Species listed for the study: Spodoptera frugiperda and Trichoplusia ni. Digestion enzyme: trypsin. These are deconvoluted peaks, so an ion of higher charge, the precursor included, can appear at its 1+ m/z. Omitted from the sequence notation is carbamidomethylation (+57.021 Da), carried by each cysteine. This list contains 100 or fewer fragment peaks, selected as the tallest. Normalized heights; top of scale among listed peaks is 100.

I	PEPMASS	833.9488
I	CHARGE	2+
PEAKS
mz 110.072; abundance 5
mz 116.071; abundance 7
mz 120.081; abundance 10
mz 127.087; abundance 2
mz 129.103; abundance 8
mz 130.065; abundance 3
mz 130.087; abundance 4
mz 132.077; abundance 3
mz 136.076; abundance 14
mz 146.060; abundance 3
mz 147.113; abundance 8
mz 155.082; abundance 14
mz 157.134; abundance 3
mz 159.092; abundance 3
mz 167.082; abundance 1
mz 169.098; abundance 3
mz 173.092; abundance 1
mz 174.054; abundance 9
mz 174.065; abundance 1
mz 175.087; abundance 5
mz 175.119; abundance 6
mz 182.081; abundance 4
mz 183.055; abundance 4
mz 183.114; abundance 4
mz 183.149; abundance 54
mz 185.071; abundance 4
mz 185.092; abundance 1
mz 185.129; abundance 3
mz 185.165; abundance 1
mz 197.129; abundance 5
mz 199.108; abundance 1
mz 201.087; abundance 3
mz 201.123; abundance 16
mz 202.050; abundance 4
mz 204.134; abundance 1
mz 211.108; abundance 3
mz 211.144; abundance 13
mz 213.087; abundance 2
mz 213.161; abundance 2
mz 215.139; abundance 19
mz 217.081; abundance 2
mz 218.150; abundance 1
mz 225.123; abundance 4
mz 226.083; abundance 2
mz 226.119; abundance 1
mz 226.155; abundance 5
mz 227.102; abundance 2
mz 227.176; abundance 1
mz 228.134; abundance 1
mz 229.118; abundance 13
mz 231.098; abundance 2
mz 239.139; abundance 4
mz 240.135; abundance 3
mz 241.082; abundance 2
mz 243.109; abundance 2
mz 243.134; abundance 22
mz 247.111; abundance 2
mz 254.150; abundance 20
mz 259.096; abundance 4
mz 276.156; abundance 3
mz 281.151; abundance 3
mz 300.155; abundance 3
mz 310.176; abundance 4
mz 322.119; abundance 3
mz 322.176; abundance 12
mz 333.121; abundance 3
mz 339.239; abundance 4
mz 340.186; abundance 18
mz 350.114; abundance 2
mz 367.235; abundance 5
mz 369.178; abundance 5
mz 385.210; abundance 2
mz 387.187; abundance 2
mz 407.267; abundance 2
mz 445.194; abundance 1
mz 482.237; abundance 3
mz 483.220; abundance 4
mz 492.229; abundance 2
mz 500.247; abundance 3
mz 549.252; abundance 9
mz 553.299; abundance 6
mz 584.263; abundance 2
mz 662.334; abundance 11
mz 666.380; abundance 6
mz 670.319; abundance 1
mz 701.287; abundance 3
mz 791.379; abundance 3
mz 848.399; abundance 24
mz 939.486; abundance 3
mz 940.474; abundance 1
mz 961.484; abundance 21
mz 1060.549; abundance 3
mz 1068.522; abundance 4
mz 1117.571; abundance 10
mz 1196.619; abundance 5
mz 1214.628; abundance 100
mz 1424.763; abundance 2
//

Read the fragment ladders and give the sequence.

Since the precursor at m/z 833.9488 has charge 2+, its neutral mass is 1665.883 Da.

Series: y; read from: C-terminus; start: water plus a proton (19.018):
y1 147.113: +128.095 = K
y2 276.156: +129.043 = E
y4 492.229: +216.073 = possibly D + T, or E + S (order not shown)
y5 549.252: +57.023 = G
y6 662.334: +113.082 = L/I
y7 791.379: +129.045 = E
y8 848.399: +57.020 = G
y9 961.484: +113.085 = L/I
y10 1060.549: +99.065 = V
y11 1117.571: +57.022 = G
y12 1214.628: +97.057 = P
y14 1424.763: +210.135 = possibly L/I + P (order not shown)
Final y -> MH+: 242.13 = possibly E + L/I, or K + N (order not shown)

b ions, from the N-terminus, starting at a proton (1.007):
b2 243.134: +242.127 = possibly E + L/I, or K + N (order not shown)
b3 340.186: +97.052 = P

Given the precursor mass, the b ion at 340.186 and the y ion at 1214.628 break bonds that are 113.08 apart: L/I

These singly charged ions give only part of the sequence: {242.127}PLPGVLGELG{216.073}EK. Any L could be I.

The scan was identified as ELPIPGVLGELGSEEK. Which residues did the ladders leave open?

EL weighs 242.127, for the gap of 242.127.
SE weighs 216.075, for the gap of 216.073.
Whole peptide: calculated 1665.883 Da, measured 1665.883.

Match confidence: 99%
Labelled peaks:
- y12, 1214.628
- internal LP-CO, 183.149
- y8, 848.399
- b2, 243.134
- y9, 961.484
- internal PGV, 254.150
- a2, 215.139
- b3, 340.186
- internal PG, 155.082
- internal LP, 211.144
- b3-H2O, 322.176
- y6, 662.334
- y11, 1117.571
- y5, 549.252
- y1-H2O, 129.103
- y1, 147.113
- internal PGVLGE, 553.299
- y12-H2O, 1196.619
- internal IPGV, 367.235
- y1-NH3, 130.087
- b2-H2O, 225.123
- y2, 276.156
- y7, 791.379
- internal LGE, 300.155
- y10, 1060.549
- internal VL, 213.161
- y3-H2O, 387.187
- y14, 1424.763
- internal PG-CO, 127.087
- internal SE, 217.081
- y4, 492.229
- internal VL-CO, 185.165